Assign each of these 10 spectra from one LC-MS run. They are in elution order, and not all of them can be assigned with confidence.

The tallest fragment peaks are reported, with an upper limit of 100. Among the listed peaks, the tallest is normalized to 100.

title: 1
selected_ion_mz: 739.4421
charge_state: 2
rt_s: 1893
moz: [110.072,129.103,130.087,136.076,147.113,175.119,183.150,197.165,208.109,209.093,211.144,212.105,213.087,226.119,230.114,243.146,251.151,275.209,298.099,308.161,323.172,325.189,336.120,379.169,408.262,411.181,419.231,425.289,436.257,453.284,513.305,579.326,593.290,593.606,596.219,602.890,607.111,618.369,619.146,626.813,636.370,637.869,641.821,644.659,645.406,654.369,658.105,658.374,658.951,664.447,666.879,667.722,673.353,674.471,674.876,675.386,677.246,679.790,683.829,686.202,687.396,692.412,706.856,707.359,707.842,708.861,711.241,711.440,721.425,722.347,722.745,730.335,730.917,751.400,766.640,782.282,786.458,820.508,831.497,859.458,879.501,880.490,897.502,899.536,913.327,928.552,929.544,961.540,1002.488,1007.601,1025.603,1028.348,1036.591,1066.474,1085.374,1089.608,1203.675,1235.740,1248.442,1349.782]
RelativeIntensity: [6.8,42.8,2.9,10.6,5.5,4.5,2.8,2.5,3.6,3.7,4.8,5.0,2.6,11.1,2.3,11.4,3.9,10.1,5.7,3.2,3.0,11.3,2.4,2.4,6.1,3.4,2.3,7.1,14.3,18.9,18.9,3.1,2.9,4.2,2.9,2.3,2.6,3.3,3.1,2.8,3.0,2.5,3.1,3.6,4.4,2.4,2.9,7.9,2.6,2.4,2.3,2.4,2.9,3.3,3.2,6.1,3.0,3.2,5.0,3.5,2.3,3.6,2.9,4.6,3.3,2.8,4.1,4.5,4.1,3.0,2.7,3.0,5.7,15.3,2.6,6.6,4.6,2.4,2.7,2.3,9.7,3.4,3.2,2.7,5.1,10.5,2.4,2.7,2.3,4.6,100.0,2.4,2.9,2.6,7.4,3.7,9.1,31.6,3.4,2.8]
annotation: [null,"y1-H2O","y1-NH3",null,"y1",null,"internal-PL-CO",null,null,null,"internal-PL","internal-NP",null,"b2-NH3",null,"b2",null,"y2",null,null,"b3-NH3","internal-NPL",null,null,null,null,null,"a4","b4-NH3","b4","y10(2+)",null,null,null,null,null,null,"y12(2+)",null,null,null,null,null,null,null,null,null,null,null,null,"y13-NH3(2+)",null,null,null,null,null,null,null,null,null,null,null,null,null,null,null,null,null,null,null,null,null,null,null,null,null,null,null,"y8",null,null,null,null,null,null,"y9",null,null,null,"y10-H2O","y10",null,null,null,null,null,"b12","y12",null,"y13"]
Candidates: {"KNPLPPSVGVVDKK": "99%"}
From protein: SERPINE1 mRNA-binding protein 1 (SERBP1, Q8NC51)
Neutral mass: 1476.870 Da

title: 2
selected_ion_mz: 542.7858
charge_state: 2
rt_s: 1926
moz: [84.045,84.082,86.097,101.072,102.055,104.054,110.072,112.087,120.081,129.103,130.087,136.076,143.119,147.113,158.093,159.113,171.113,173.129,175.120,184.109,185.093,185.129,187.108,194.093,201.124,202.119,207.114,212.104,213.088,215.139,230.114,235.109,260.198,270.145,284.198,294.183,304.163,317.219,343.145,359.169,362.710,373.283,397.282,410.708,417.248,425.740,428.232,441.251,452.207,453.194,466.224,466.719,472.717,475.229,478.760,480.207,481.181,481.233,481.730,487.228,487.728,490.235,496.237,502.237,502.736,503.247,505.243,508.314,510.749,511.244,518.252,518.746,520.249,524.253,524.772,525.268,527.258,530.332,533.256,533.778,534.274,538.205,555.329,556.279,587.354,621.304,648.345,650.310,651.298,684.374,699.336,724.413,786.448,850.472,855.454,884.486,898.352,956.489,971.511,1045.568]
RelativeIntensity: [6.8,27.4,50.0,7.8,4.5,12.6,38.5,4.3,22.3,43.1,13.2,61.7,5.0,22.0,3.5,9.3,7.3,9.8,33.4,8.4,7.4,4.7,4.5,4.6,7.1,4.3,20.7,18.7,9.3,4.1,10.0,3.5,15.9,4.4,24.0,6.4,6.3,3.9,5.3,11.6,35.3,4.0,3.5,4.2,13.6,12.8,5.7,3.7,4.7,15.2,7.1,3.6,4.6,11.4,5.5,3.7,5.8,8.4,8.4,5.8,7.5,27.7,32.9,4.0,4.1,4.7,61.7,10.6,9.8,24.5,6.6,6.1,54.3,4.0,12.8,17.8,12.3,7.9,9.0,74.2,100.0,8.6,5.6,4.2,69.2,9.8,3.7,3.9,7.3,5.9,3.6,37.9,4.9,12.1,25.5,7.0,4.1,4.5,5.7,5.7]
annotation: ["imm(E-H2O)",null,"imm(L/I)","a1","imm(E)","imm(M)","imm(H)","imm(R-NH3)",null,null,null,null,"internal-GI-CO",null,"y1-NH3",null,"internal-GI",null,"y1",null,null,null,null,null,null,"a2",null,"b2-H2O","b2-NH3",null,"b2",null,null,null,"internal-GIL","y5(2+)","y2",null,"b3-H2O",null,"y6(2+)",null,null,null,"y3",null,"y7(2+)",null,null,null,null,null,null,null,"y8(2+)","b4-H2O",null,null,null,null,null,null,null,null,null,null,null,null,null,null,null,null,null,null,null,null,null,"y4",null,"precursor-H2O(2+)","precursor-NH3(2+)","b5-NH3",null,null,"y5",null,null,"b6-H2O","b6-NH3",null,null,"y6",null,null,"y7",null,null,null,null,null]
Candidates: {"QTMHGILER": "99%"}
From protein: Fructose-2,6-bisphosphatase TIGAR (TIGAR, Q9NQ88)
Neutral mass: 1083.557 Da

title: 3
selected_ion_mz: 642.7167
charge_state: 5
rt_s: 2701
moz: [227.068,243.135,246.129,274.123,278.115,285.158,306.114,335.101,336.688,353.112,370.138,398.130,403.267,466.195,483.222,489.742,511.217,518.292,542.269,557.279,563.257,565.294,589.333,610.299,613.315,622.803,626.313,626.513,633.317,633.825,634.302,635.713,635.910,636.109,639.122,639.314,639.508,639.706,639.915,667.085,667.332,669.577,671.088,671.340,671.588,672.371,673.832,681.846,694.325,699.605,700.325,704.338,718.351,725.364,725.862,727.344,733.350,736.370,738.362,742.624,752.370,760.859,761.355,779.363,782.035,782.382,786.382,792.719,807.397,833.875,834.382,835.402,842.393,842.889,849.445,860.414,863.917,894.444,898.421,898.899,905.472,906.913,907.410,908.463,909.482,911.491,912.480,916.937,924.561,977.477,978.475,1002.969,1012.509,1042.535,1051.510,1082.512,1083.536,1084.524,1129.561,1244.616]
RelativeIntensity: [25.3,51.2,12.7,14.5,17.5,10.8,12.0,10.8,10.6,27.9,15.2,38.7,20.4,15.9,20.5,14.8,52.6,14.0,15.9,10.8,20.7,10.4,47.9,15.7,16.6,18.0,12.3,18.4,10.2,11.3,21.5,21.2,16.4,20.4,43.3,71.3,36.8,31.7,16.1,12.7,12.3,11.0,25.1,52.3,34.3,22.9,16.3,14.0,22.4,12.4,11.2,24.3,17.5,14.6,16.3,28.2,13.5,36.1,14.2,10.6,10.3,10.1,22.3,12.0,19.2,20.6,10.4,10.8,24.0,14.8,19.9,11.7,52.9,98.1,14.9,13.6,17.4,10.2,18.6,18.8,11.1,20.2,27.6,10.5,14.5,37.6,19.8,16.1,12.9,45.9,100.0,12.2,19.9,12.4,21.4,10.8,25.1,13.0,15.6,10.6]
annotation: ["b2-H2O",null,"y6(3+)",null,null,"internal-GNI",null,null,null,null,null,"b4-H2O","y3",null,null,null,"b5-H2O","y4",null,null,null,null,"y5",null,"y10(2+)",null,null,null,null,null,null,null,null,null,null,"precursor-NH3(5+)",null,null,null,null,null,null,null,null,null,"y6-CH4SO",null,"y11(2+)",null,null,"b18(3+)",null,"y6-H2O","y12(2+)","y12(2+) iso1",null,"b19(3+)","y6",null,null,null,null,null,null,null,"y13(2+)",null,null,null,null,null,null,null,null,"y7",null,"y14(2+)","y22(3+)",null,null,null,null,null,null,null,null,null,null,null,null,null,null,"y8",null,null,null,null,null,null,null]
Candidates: {"EDGNILGHKLEYNYNSHNVYIM(+15.99)ADKQK": "99%"}
From protein: Green fluorescent protein (GFP, P42212)
Neutral mass: 3208.547 Da

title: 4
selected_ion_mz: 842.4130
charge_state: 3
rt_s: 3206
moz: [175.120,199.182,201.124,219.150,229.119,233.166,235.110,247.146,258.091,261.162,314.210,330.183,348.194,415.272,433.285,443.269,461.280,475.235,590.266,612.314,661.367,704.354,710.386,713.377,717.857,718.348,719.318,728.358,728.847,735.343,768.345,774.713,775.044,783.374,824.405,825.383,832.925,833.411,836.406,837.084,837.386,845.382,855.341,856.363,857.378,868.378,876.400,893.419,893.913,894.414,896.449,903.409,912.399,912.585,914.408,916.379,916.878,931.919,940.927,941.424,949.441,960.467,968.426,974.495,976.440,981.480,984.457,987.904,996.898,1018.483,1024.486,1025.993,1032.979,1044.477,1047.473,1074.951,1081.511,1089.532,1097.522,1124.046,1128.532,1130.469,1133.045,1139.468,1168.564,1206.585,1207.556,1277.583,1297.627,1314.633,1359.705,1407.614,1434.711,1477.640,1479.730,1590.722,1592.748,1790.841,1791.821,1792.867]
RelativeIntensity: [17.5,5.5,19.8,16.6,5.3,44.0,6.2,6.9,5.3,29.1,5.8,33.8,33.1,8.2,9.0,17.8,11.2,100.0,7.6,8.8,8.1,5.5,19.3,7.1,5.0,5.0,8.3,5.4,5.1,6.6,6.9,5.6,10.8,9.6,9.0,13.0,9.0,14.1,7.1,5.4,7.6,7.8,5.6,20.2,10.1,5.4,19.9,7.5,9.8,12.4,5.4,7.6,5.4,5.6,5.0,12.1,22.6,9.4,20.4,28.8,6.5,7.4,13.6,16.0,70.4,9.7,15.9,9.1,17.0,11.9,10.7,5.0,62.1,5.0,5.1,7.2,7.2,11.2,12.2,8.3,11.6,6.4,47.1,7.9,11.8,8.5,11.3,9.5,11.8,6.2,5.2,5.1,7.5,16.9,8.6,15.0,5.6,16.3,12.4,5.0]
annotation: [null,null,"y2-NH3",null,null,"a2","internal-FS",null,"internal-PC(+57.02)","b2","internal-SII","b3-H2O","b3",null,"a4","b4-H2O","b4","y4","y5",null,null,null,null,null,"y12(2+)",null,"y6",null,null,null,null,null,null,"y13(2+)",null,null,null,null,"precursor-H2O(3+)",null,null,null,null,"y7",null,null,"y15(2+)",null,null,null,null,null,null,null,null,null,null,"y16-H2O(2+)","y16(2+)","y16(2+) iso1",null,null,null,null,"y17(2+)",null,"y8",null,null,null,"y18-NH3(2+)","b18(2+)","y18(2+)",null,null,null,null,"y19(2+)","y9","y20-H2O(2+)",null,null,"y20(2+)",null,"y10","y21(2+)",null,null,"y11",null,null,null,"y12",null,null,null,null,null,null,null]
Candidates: {"IFSIIAEGEMHEAIKHEDPC(+57.02)AK": "99%"}
From protein: Importin-5 (IPO5, O00410)
Neutral mass: 2524.217 Da

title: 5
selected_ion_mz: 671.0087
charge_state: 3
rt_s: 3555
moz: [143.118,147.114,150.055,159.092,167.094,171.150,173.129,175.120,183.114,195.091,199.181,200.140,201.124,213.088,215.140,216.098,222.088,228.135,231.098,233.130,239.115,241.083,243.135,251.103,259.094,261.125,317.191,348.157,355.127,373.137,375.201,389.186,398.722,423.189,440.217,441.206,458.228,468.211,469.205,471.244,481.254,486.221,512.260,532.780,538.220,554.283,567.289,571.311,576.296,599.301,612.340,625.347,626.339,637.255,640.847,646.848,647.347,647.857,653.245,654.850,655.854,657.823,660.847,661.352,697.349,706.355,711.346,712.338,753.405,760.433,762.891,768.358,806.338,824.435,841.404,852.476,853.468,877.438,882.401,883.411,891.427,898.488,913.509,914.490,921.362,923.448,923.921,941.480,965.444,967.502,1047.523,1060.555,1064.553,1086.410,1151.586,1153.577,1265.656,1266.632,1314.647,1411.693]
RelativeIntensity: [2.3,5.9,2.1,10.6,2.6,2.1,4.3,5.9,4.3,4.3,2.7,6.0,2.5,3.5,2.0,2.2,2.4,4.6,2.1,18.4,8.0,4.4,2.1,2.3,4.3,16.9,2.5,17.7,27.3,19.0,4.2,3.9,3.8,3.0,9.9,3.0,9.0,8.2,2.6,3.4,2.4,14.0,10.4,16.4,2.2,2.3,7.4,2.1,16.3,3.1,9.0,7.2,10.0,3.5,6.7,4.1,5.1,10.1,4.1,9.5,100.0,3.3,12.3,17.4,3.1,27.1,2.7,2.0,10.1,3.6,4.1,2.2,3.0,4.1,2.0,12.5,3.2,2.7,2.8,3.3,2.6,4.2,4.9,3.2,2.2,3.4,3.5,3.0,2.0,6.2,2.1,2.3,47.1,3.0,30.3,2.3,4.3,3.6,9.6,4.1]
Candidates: no peptide assigned
Neutral mass: 2010.004 Da

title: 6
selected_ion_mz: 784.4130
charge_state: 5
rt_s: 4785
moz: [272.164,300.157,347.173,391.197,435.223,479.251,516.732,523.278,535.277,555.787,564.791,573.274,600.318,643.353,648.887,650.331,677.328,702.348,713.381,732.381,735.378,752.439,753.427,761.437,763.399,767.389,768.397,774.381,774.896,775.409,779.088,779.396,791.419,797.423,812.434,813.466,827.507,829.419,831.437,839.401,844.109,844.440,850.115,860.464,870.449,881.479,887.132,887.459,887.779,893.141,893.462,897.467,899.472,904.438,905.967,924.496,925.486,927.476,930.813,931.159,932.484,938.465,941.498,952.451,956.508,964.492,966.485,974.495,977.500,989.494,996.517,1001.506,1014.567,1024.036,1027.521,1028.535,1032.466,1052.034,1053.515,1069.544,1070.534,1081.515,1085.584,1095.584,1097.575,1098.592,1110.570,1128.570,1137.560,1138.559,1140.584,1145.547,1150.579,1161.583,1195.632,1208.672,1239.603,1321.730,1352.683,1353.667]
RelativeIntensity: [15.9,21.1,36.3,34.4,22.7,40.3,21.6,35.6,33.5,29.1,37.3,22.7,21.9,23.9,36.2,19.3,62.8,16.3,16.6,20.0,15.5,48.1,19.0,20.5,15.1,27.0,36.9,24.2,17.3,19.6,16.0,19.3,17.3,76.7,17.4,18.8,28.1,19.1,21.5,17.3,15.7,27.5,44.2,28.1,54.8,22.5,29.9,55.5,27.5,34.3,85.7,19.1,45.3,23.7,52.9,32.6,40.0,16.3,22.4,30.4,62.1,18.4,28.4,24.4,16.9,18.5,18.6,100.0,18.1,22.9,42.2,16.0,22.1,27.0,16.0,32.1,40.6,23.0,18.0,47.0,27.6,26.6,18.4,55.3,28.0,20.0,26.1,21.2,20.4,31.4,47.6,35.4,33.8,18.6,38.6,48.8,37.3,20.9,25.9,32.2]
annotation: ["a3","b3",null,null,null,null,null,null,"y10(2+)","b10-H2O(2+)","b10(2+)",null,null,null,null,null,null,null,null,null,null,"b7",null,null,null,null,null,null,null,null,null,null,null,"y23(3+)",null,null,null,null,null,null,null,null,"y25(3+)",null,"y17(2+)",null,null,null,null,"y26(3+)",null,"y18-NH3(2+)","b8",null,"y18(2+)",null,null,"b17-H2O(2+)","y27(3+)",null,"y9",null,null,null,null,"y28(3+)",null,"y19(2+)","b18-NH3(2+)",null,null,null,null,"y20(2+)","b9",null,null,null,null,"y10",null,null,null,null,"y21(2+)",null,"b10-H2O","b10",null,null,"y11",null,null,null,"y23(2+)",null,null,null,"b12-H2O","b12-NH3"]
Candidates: {"DAIKPNLM(+15.99)QTLEGTPVFVHAGPFANIAHGNSSIIADR": "90%"}
From protein: C-1-tetrahydrofolate synthase, cytoplasmic (MTHFD1, P11586)
Neutral mass: 3917.029 Da

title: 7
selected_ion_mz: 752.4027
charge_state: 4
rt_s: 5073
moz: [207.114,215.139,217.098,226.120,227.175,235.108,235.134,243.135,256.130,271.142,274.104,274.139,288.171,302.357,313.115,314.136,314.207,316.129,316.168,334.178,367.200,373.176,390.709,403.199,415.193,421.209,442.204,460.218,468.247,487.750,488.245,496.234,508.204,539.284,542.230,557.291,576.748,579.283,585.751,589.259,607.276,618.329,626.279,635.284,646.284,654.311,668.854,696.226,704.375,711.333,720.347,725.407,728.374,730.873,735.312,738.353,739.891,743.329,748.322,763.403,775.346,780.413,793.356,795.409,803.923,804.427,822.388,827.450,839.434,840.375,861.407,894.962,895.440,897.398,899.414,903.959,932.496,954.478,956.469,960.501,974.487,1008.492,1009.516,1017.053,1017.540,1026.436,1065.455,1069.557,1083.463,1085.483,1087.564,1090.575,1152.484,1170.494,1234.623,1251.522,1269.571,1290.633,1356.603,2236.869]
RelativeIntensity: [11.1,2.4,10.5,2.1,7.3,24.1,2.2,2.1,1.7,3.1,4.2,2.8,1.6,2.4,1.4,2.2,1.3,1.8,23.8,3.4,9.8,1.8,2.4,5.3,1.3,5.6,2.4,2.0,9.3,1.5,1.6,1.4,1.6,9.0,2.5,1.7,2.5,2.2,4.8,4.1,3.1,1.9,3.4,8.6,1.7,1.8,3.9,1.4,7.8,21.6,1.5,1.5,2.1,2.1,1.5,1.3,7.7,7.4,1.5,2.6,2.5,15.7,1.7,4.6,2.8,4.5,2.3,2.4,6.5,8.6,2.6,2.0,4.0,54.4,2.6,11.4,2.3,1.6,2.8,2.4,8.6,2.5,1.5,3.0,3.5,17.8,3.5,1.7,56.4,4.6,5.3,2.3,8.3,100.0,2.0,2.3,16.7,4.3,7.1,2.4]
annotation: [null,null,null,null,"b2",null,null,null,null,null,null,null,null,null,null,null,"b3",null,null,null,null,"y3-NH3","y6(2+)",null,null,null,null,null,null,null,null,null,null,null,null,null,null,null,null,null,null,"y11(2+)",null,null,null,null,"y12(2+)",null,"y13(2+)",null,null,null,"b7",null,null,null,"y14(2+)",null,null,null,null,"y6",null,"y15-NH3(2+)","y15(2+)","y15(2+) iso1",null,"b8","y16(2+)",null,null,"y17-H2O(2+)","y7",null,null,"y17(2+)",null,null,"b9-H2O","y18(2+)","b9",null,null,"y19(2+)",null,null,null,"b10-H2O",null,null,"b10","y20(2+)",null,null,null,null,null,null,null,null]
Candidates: {"LISPESTVM(+15.99)LLEAQAATGGIIDPHRNEK": "99%"}
From protein: Desmoplakin (DSP, P15924)
Neutral mass: 3005.582 Da
Apparently also in the isolation window: FSVSGEGEGDATYGK, charge 2, m/z 752.34; its peaks: b2 235.11, b3 334.18, y3 367.20, b4 421.21, y4 468.25, y5 539.28, b6 607.28, y6 654.31, y7 711.33, y8 840.38, y9 897.40, y10 1026.44, y11 1083.46, y12 1170.49

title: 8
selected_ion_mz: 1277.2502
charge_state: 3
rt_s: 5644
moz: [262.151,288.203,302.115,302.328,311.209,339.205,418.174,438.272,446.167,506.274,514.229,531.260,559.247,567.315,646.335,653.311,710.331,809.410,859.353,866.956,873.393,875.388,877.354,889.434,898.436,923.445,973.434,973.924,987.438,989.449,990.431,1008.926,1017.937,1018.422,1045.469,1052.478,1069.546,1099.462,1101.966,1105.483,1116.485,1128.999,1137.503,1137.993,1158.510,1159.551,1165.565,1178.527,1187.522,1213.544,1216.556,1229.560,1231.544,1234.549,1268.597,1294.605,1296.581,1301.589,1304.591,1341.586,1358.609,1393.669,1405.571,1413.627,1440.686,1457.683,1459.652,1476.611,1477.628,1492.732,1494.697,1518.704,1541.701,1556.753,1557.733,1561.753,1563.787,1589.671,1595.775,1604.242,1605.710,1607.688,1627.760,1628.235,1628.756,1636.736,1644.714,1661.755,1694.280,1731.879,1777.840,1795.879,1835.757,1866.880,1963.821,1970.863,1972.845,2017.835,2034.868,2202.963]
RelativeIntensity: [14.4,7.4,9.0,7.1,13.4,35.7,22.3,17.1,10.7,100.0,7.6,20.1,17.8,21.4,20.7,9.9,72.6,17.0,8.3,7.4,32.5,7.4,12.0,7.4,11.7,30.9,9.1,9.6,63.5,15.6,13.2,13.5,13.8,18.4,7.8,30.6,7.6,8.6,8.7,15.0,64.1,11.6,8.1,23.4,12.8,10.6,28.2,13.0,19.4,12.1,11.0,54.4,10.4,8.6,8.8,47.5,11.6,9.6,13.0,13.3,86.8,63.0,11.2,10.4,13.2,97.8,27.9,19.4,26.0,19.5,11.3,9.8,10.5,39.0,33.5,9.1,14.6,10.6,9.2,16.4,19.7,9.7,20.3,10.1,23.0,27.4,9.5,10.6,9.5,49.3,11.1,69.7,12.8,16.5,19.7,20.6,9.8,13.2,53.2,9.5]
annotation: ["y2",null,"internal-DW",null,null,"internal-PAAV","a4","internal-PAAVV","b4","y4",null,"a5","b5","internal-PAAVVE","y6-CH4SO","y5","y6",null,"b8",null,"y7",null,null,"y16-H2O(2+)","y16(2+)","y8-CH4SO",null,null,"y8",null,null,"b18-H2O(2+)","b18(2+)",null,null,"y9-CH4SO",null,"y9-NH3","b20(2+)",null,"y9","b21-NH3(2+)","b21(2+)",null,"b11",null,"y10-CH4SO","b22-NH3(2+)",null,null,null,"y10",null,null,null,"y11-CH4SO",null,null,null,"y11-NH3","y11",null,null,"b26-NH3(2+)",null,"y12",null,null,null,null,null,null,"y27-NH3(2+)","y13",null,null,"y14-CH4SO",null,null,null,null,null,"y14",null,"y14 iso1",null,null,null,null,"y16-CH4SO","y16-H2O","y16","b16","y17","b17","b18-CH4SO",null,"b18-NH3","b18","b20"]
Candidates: {"GSDWLGDQDAIHYM(+15.99)TEQAPAAVVELENYGM(+15.99)PFSR": "99%"}
From protein: Succinate dehydrogenase [ubiquinone] flavoprotein subunit, mitochondrial (SDHA, P31040)
Neutral mass: 3828.729 Da

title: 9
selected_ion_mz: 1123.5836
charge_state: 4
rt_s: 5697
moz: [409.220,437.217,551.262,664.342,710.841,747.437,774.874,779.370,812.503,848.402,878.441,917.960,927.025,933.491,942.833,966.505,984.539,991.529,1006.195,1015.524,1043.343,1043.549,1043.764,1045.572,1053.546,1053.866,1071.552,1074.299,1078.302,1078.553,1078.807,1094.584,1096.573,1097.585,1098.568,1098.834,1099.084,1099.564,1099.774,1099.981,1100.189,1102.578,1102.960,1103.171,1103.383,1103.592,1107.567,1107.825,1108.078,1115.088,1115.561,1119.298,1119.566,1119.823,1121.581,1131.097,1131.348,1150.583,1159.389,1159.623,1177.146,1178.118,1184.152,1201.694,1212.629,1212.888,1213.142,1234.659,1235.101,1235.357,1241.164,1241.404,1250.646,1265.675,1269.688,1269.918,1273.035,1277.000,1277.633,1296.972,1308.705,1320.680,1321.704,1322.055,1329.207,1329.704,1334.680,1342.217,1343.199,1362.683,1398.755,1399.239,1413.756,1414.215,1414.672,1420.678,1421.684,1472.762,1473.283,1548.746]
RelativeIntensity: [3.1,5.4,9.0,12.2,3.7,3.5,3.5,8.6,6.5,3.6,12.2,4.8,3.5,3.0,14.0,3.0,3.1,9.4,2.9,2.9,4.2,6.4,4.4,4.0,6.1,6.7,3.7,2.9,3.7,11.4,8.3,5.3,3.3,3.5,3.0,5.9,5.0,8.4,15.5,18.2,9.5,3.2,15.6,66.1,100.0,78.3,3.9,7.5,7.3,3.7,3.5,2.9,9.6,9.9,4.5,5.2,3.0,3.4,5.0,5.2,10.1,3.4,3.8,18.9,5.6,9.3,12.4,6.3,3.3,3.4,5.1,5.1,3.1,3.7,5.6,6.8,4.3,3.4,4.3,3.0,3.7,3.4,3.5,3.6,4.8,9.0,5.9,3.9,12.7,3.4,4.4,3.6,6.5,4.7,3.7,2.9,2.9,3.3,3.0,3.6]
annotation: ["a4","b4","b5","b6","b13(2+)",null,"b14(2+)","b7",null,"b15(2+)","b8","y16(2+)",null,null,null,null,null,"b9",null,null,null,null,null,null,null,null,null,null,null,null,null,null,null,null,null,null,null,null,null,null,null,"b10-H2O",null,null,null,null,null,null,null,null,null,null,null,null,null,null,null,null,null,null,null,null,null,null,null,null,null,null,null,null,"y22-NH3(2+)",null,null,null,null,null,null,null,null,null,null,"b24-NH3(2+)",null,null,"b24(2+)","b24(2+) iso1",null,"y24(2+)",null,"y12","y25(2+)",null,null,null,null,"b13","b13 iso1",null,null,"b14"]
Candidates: {"LGEHNIDVLEGNEQFINAAKIITHPNFNGNTLDNDIM(+15.99)LIK": "90%"}
From protein: Trypsin (P00761)
Neutral mass: 4490.305 Da

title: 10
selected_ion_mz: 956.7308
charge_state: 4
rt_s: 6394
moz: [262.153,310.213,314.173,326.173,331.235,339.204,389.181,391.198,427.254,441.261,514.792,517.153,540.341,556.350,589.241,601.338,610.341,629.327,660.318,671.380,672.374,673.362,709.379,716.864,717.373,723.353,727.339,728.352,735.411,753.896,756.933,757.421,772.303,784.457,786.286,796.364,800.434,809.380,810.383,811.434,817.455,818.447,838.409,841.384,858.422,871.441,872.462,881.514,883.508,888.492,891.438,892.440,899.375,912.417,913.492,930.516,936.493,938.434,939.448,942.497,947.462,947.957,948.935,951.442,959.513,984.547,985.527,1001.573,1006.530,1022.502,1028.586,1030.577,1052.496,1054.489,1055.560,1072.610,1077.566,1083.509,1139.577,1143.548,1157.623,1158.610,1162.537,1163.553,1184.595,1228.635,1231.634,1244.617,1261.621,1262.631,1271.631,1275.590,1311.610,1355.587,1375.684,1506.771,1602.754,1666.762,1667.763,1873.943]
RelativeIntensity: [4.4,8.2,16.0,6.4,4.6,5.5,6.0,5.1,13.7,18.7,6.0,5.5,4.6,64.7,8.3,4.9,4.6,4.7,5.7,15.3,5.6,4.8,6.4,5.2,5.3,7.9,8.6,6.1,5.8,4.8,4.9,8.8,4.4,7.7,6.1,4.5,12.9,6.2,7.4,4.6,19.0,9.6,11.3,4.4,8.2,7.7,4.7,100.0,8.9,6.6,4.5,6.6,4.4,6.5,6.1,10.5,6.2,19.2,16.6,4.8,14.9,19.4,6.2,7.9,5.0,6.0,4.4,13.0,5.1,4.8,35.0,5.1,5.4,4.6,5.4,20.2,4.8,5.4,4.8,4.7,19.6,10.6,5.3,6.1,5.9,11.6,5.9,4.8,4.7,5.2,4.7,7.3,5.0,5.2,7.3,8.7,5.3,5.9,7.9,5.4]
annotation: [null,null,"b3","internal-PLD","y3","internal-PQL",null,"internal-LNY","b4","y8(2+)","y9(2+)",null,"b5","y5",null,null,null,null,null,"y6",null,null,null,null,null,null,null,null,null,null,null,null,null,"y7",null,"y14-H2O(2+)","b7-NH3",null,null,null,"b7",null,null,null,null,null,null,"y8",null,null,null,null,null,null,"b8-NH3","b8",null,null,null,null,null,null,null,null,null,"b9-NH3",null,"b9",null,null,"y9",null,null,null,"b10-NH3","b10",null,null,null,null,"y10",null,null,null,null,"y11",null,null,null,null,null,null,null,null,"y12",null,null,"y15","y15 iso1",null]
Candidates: {"ALELLNYLAALNDDGDLTELGSM(+15.99)M(+15.99)AEFPLDPQLAK": "99%"}
From protein: ATP-dependent RNA helicase DHX15 (DHX15, O43143)
Neutral mass: 3822.894 Da

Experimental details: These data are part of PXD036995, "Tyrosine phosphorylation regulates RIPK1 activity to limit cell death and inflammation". Sample species: Homo sapiens. The sample: strain: HEK293T; material: cells; genotype: overexpression of Flag-tagged human RIPK1; treatment: anti-Flag pull-down of Flag-RIPK1; extract: anti-Flag immunoprecipitate, in-gel tryptic digest. The digesting enzyme was trypsin. Acquisition details: instrument Orbitrap Fusion, fragmentation HCD.